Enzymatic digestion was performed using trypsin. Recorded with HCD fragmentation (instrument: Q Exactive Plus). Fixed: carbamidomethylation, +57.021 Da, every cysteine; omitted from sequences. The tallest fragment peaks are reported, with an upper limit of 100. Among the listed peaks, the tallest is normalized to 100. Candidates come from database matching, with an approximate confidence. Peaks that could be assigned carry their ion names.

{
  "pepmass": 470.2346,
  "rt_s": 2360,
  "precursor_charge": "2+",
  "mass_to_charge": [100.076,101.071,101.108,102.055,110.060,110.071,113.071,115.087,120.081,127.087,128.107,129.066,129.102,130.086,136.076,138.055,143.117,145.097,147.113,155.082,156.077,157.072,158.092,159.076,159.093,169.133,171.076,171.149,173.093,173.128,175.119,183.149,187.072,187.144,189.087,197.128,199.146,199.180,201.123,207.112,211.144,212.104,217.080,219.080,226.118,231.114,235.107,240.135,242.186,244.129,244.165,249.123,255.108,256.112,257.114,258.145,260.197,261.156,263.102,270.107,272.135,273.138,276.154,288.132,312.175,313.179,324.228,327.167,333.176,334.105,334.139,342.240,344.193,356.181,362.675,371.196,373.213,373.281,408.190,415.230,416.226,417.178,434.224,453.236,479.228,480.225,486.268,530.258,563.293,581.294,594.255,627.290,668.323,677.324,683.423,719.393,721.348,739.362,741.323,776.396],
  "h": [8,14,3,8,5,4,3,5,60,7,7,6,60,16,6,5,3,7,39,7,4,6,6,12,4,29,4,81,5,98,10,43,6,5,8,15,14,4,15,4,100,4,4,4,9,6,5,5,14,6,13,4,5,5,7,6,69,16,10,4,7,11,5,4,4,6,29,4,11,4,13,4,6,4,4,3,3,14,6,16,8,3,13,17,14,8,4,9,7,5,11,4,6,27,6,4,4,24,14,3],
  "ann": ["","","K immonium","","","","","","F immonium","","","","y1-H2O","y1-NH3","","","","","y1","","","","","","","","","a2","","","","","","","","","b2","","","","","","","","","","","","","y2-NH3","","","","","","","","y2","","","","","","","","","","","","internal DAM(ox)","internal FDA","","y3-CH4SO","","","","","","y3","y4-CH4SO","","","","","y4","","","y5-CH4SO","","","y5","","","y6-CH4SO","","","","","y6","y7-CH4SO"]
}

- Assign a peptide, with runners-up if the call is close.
  VVFDAM(ox)NK, 99%